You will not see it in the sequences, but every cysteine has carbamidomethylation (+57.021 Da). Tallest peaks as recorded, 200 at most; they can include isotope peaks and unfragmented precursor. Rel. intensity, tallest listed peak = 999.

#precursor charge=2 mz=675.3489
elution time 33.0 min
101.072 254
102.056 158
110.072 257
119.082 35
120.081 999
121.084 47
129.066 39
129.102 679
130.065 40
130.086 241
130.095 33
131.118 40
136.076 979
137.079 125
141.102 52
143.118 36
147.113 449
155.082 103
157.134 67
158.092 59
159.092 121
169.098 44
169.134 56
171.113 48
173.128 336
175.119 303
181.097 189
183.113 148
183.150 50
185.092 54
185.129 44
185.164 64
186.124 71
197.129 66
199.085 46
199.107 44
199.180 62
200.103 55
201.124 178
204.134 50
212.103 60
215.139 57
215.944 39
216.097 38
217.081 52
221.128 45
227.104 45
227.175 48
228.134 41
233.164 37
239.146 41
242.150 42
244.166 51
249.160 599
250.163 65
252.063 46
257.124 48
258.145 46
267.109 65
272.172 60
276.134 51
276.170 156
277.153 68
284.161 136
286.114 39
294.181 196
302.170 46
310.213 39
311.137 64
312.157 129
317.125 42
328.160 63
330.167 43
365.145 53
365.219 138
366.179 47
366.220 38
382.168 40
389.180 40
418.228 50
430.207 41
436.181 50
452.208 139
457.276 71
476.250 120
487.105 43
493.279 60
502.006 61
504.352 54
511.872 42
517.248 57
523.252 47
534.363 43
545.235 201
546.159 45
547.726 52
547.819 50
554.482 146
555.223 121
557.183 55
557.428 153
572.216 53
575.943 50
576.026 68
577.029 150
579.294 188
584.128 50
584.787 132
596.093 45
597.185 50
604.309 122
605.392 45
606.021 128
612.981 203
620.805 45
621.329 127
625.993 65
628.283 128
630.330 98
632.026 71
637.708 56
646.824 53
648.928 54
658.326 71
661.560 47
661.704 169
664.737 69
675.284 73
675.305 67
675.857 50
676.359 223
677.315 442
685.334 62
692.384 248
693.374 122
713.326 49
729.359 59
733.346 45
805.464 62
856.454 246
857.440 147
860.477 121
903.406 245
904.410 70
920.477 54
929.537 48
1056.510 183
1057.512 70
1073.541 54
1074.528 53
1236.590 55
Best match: LYH(ox)DIAQQAFK [highly likely, 90%]
PTMs: oxidation on H3
Precursor error: +4.2 ppm
Share of listed intensity explained: 42%
Cleavages seen: 10 of 10
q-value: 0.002
Protein: Eukaryotic translation initiation factor 3 subunit A (EIF3A, Q14152)
Organism: Homo sapiens
Residues the ladder does not order: none
Labelled peaks:
ion	m/z
y1 +K	147.113
y2 +F	294.181
y3 +A	365.219
y4 +Q	493.279
y5 +Q	621.329
y6 +A	692.384
y7 +I	805.464
y8 +D	920.477
y9 +H(ox)	1073.541
y10 +Y	1236.590
b2 +LY	277.153
b3 +H(ox)	430.207
b4 +D	545.235
b5 +I	658.326
b6 +A	729.359
b9 +QQA	1056.510
y1-H2O	129.102
y1-NH3	130.086
y2-H2O	276.170
y4-NH3	476.250
y5-NH3	604.309
a2	249.160
a5	630.330
internal AQQ	328.160
Imm-Q	101.072
Imm-H	110.072
Imm-F	120.081
Imm-Y	136.076
Imm-F 13C	121.084
Imm-Y 13C	137.079
a2 13C	250.163
y3 13C	366.220
b9 13C	1057.512

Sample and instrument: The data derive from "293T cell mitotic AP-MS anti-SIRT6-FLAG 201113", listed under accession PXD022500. The biological material was derived from Homo sapiens. Sample conditions: strain: HEK293T; material: cells; treatment: paclitaxel (mitotic arrest); time: mitosis; medium: DMEM with 10% fetal bovine serum; extract: anti-FLAG immunoprecipitation, in-gel digest. Protein digestion was performed with trypsin. Run on Q Exactive HF, fragmented with HCD.